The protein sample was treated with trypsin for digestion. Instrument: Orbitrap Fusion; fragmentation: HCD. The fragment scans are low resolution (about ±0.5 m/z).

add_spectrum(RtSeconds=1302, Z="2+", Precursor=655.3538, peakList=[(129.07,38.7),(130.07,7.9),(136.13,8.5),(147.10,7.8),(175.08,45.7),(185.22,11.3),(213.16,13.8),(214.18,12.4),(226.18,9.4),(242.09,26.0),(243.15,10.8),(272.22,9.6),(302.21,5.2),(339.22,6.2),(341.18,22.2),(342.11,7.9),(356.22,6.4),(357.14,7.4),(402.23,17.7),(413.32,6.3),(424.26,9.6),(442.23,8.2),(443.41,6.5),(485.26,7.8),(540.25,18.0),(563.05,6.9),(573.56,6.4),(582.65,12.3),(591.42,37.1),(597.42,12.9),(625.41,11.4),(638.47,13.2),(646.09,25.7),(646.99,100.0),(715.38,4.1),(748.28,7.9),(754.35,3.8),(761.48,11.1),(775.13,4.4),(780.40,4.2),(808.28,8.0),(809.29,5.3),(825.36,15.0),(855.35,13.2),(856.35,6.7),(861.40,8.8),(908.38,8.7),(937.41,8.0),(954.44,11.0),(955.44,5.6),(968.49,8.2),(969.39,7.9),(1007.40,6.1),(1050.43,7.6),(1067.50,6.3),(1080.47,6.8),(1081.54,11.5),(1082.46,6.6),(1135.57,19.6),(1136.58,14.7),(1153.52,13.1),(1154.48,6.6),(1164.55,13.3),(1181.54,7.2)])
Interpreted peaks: y1 at 175.08, y3 at 402.23, y6 at 825.36, y6(2+) at 413.32, y7 at 954.44, y8 at 1067.50, y9 at 1181.54, y9(2+) at 591.42, b2 at 243.15, b3 at 356.22, b4 at 485.26, b7 at 908.38, b9 at 1135.57, y6-NH3 at 808.28, y7-NH3 at 937.41, y8-NH3 at 1050.43, y9-NH3 at 1164.55, b2-NH3 at 226.18, b3-NH3 at 339.22, y6-NH3 M+1 at 809.29, y7 M+1 at 955.44, b9 M+1 at 1136.58
Match: KNIEFFEARR, probability 0.99
Elemental formula: C59H92N18O16
Calculated monoisotopic mass: 1308.6939 Da
Matched intensity: 34%
Measured neutral mass: 1308.693 Da